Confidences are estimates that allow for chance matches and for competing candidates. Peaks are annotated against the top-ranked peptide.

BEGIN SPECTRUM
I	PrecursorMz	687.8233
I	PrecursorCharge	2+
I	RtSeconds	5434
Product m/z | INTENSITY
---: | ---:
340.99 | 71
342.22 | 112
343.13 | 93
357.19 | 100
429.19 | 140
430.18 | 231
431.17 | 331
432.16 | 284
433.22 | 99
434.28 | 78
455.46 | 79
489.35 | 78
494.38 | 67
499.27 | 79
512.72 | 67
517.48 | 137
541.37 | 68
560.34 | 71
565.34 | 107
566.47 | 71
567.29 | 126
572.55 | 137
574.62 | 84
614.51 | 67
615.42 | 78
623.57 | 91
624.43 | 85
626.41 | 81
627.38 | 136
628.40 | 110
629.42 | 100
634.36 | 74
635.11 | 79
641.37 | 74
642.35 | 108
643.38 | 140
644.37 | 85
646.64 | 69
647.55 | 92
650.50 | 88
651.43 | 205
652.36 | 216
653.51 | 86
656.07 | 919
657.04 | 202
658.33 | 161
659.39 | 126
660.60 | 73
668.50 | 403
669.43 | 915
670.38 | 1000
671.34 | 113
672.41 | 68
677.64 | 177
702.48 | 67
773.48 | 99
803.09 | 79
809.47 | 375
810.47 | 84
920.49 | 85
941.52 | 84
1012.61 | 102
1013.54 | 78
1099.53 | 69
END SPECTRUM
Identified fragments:
| m/z | ion |
|---|---|
| 565.34 | y5+ |
| 702.48 | y6+ |
| 773.48 | y7+ |
| 920.49 | y8+ |
| 517.48 | y9++ |
| 342.22 | b3+ |
| 455.46 | b4+ |
| 941.52 | b8+ |
| 1012.61 | b9+ |
| 1099.53 | b10+ |
| 1013.54 | b9+ isotope |
Rank 1: [Formyl]-VVDLM[Oxidation]AHMASKE
Confidence in the match: 35%
Alternatives: other 65%

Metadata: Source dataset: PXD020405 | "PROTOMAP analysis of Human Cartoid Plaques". The sample was obtained from Homo sapiens. Proteolysis: trypsin. Precursors were fragmented using CID. The fragment scans are low resolution (about ±0.5 m/z).